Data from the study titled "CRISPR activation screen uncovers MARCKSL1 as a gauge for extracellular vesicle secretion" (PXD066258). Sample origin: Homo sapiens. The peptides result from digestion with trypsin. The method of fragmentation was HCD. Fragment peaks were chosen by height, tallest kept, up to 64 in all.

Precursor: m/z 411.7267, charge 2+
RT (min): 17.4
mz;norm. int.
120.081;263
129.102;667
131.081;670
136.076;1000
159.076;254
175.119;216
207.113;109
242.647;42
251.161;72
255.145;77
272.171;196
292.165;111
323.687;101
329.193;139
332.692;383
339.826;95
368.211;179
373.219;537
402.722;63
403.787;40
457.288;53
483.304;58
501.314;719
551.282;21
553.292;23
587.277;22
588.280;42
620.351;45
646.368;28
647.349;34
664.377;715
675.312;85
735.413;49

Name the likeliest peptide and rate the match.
{"SAYKTPR": "confident, 99%"}

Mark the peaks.
175.119 y1; 272.171 y2; 373.219 y3; 501.314 y4; 251.161 y4²⁺; 664.377 y5; 332.692 y5²⁺; 735.413 y6; 368.211 y6²⁺; 159.076 b2; 551.282 b5; 255.145 y2-NH3; 483.304 y4-H2O; 242.647 y4-NH3²⁺; 646.368 y5-H2O; 647.349 y5-NH3; 323.687 y5-H2O²⁺; 131.081 a2; 402.722 p-H2O²⁺; 292.165 YK internal; 136.076 immonium Y